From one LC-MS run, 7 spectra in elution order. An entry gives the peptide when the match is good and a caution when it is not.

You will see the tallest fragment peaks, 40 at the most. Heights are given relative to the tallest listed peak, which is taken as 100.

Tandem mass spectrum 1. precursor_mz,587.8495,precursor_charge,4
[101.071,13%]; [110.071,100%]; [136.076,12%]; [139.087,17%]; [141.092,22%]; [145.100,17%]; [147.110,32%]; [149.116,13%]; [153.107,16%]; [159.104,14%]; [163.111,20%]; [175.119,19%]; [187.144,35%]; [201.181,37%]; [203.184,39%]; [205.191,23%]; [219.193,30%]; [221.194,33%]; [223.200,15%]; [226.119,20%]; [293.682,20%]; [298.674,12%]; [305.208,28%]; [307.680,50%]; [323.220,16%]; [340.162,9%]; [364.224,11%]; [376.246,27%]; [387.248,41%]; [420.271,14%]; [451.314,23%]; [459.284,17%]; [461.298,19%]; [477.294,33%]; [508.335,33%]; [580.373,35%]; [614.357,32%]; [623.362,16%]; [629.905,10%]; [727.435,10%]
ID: [iTRAQ8plex]-ATHIK[iTRAQ8plex]VPQNQN[Deamidated]GK[iTRAQ8plex], 0.98
Mods: an iTRAQ 8-plex tag on the N-terminus, an iTRAQ 8-plex tag on K5, deamidation on N11 and an iTRAQ 8-plex tag on K13
Backbone bonds with an ion: 9 of 12
Peaks accounted for: Q immonium = 101.071, H immonium = 110.071, int PQ = 226.119, b3-18^2 = 298.674, tag ion = 305.208, b3^2 = 307.680, b4^2 = 364.224, b1 = 376.246, b5^3 = 387.248, b6^3 = 420.271, y1 = 451.314, b2-18 = 459.284, b2 = 477.294, y2 = 508.335, b5^2 = 580.373, b3 = 614.357, y3 = 623.362, b6^2 = 629.905, b4 = 727.435

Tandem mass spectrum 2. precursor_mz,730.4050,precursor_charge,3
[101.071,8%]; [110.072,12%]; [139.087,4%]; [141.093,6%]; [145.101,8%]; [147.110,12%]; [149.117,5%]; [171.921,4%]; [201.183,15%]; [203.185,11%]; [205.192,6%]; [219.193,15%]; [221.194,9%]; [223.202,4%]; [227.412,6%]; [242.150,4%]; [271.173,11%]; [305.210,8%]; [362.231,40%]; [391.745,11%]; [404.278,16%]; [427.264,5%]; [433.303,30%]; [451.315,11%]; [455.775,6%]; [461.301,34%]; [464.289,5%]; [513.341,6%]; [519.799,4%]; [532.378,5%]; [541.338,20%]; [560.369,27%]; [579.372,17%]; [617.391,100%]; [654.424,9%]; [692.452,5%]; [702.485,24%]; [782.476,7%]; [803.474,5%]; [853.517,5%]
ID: [iTRAQ8plex]-VHIQAGQC[Carbamidomethyl]GNQIGAK[iTRAQ8plex], 0.50; [iTRAQ8plex]-VHLQAGQC[Carbamidomethyl]GNQIGAK[iTRAQ8plex], 0.50
The I/L forms fit the peaks equally well.
Peaks accounted for (top candidate): Q immonium = 101.071, H immonium = 110.072, int IGA = 242.150, b2^2 = 271.173, tag ion = 305.210, b4^2 = 391.745, b1 = 404.278, b5^2 = 427.264, y1-18 = 433.303, y1 = 451.315, b6^2 = 455.775, a2 = 513.341, b7^2 = 519.799, b2 = 541.338, y3 = 579.372, b3 = 654.424, y4 = 692.452, b4 = 782.476, b5 = 853.517

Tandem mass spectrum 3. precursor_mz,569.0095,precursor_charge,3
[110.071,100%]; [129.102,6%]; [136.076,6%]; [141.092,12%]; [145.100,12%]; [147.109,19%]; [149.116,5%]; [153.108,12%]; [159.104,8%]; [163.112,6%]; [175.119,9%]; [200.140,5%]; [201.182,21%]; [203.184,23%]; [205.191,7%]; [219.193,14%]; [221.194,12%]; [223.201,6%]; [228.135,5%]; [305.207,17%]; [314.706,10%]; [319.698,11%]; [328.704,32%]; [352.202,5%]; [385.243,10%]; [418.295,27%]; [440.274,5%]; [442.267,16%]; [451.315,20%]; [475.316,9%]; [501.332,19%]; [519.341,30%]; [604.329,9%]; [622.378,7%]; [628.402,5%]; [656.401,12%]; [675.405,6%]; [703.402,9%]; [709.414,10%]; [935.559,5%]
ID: [iTRAQ8plex]-LTHLNLSGNK[iTRAQ8plex], 0.99
Mods: an iTRAQ 8-plex tag on the N-terminus and an iTRAQ 8-plex tag on K10
Backbone bonds with an ion: 8 of 9
Peaks accounted for: H immonium = 110.071, int LN-28 = 200.140, int LN = 228.135, b3-18^2 = 319.698, b3^2 = 328.704, b4^2 = 385.243, b1 = 418.295, b5^2 = 442.267, y1 = 451.315, b2-18 = 501.332, b2 = 519.341, y3 = 622.378, a3 = 628.402, b3 = 656.401, y4 = 709.414

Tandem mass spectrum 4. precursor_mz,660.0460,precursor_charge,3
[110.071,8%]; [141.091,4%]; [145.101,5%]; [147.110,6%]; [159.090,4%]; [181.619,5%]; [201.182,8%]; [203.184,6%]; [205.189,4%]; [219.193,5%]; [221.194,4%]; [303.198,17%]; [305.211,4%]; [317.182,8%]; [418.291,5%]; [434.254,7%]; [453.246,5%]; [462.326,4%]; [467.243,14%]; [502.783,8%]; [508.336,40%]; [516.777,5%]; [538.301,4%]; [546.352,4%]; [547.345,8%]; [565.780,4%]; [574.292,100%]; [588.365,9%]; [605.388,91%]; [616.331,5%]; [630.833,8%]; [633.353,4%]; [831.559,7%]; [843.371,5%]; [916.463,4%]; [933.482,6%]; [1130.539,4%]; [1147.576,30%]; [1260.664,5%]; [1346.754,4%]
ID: no confident match

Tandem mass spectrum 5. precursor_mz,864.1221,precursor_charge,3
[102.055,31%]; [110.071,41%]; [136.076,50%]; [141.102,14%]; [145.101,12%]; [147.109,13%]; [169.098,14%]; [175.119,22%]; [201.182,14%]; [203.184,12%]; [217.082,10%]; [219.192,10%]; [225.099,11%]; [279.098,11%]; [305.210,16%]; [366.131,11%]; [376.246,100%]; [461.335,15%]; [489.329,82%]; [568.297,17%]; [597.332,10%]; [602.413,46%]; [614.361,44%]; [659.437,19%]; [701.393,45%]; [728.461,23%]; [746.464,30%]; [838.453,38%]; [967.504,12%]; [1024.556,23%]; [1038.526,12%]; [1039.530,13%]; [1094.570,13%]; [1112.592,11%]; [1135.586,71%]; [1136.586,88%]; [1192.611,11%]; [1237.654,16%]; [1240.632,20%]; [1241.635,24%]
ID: [iTRAQ8plex]-AILGSYDSELTPAEHSPQLTR picked at isotope +1, 0.99
Mods: an iTRAQ 8-plex tag on the N-terminus
Backbone bonds with an ion: 14 of 20
Peaks accounted for: E immonium = 102.055, H immonium = 110.071, Y immonium = 136.076, int PA-28 = 141.102, int PA = 169.098, y1 = 175.119, int SE = 217.082, int HS = 225.099, int YD = 279.098, tag ion = 305.210, int SYD = 366.131, b1 = 376.246, a2 = 461.335, b2 = 489.329, y10^2 = 568.297, y5-17 = 597.332, b3 = 602.413, y5 = 614.361, b4 = 659.437, y6 = 701.393, b5-18 = 728.461, b5 = 746.464, y7 = 838.453, y8 = 967.504, b7 = 1024.556, y9 = 1038.526, y9 13C = 1039.530, y10 = 1135.586, y10 13C = 1136.586, b9 = 1240.632, b9 13C = 1241.635

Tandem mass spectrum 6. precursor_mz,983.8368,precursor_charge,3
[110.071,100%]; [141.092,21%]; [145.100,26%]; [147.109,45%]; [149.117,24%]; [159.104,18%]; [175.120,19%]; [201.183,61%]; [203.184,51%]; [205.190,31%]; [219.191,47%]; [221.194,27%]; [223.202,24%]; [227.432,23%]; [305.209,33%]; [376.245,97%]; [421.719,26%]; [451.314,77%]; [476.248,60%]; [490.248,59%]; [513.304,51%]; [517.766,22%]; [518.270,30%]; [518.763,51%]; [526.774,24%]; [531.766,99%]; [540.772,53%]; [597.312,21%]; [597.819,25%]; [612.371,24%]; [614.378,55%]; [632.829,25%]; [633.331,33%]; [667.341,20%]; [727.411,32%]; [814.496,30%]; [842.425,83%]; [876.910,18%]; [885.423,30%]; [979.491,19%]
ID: [iTRAQ8plex]-AHVDDHTLASSNTDFAFSLYK[iTRAQ8plex] picked at isotope +2, 0.60; [iTRAQ8plex]-AHVDDHTLASSN[Deamidated]TDFAFSLYK[iTRAQ8plex] picked at isotope +1, 0.40
Either deamidation, or the instrument picked a heavier isotope.
Peaks accounted for (top candidate): H immonium = 110.071, tag ion = 305.209, b1 = 376.245, b5^2 = 421.719, y1 = 451.314, b6^2 = 490.248, b2 = 513.304, b7-18^2 = 531.766, b7^2 = 540.772, b8^2 = 597.312, b8^2 13C = 597.819, b3 = 612.371, y2 = 614.378, b9^2 = 632.829, b9^2 13C = 633.331, b10-18^2 = 667.341, b4 = 727.411, y4 = 814.496, b5 = 842.425, b6 = 979.491

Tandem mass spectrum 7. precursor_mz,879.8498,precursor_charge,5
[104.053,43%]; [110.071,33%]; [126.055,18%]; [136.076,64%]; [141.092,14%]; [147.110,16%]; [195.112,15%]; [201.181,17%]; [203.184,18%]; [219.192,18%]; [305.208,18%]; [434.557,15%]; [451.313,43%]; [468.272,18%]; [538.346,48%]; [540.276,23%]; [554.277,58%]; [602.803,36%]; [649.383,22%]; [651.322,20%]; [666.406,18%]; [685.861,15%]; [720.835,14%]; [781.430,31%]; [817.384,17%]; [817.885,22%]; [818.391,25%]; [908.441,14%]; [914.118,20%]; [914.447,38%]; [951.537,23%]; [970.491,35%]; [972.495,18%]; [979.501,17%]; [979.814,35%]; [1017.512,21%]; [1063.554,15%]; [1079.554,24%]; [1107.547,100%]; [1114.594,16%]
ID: [iTRAQ8plex]-YGPQYGHPPPPPPPPEYGPHADSPVLMVYGLDQSK[iTRAQ8plex] picked at isotope +2, 0.90
Mods: an iTRAQ 8-plex tag on the N-terminus and an iTRAQ 8-plex tag on K35
Backbone bonds with an ion: 11 of 34
Peaks accounted for: M immonium = 104.053, H immonium = 110.071, Y immonium = 136.076, int PP = 195.112, tag ion = 305.208, y1 = 451.313, b1 = 468.272, y2 = 538.346, b7^2 = 554.277, b8^2 = 602.803, y3-17 = 649.383, b9^2 = 651.322, y3 = 666.406, y4 = 781.430, y6 = 951.537, b6 = 970.491, a7 = 1079.554, b7 = 1107.547, y7 = 1114.594

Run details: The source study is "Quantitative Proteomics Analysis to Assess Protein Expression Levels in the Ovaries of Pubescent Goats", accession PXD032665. The sample was obtained from Capra hircus. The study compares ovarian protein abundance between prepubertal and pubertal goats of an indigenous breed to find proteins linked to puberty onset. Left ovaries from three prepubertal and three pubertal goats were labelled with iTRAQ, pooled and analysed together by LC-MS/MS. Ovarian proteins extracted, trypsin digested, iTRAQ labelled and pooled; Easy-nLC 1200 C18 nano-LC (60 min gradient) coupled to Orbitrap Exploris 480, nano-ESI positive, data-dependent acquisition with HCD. Sample conditions: strain: Anhui white goat; material: ovary; itraq mix: prepubertal and pubertal ovaries. Digestion: trypsin.